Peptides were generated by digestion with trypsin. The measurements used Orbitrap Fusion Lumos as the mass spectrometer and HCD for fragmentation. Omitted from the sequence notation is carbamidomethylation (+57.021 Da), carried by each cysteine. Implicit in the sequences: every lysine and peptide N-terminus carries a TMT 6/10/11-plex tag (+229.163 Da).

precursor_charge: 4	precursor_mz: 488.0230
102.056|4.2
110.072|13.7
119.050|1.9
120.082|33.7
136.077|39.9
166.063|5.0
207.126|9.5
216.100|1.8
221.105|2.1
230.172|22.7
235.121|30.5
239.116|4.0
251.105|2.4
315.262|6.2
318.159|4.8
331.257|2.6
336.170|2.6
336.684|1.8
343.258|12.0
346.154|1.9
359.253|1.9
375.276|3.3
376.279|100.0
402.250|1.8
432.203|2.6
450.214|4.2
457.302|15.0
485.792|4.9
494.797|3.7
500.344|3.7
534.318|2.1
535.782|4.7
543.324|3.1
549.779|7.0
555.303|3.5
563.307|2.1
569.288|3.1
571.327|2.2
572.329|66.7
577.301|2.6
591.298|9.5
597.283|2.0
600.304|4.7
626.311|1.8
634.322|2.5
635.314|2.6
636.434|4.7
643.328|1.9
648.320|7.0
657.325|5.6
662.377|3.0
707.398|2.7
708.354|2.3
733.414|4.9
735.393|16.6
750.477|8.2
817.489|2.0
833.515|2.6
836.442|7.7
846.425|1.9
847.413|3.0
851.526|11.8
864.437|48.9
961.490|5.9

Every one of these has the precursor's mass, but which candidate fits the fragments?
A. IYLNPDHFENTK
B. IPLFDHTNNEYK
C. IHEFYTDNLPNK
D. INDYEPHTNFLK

Option: D; peptide: INDYEPHTNFLK.

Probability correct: 99%
Identified fragments:
mz,ion
102.056,immonium E
110.072,immonium H
120.082,immonium F
136.077,immonium Y
207.126,internal PH-CO
216.100,internal TN
221.105,internal HT-H2O
230.172,tag ion
235.121,internal PH
239.116,internal HT
315.262,a1
318.159,internal PHT-H2O
336.170,internal PHT
343.258,b1
359.253,y1-NH3
376.279,y1
450.214,internal PHTN
457.302,b2
485.792,y6-H2O++
494.797,y6++
534.318,y7-H2O++
543.324,y7++
549.779,b7++
555.303,b3-NH3
572.329,b3
591.298,b8-H2O++
597.283,internal PHTNF
600.304,b8++
636.434,y3
648.320,b9-H2O++
657.325,b9++
707.398,a4
735.393,b4
750.477,y4
833.515,y5-H2O
836.442,a5
846.425,b5-H2O
847.413,b5-NH3
851.526,y5
864.437,b5
961.490,b6